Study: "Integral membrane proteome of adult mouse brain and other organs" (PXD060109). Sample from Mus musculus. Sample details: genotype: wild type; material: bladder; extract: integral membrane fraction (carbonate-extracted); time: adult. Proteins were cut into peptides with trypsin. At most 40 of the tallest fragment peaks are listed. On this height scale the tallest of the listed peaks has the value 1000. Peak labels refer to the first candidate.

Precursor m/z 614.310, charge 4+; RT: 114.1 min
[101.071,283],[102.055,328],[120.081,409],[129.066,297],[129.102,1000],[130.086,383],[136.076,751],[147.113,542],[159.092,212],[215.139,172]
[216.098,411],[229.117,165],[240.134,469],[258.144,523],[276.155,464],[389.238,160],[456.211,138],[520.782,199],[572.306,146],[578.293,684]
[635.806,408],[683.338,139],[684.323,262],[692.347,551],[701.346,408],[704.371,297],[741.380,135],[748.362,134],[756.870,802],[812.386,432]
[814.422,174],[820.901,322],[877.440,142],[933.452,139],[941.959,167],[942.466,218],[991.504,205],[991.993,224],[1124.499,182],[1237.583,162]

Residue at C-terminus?
Lysine, K.

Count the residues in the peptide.
Length: 20 residues.

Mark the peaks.
y1 +K at 147.113, y2 +E at 276.155, y3 +I at 389.238, y8++ at 520.782, y9++ +D at 578.293, y10++ +N(+0.98) at 635.806, y11++ +L at 692.347, y12++ +E at 756.870, y13++ +Q at 820.901, y14++ +L at 877.440, y15++ +E at 941.959, y16++ +V at 991.504, b2 +TN at 216.098, b5 +EKV at 572.306, b6 +E at 701.346, b7 +L at 814.422, y1-H2O at 129.102, y1-NH3 at 130.086, y2-H2O at 258.144, y12-NH3++ at 748.362, y13-NH3++ at 812.386, y15-NH3++ at 933.452, b4-NH3 at 456.211, b6-H2O at 683.338, b6-NH3 at 684.323, int VE at 229.117, imm Q at 101.071, imm E at 102.055, imm F at 120.081, imm Y at 136.076, y15++ M+1 at 942.466

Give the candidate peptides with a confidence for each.
TNEKVELQELN(+0.98)DRFANYIEK
Estimated probability: 0.98
Next best: nothing close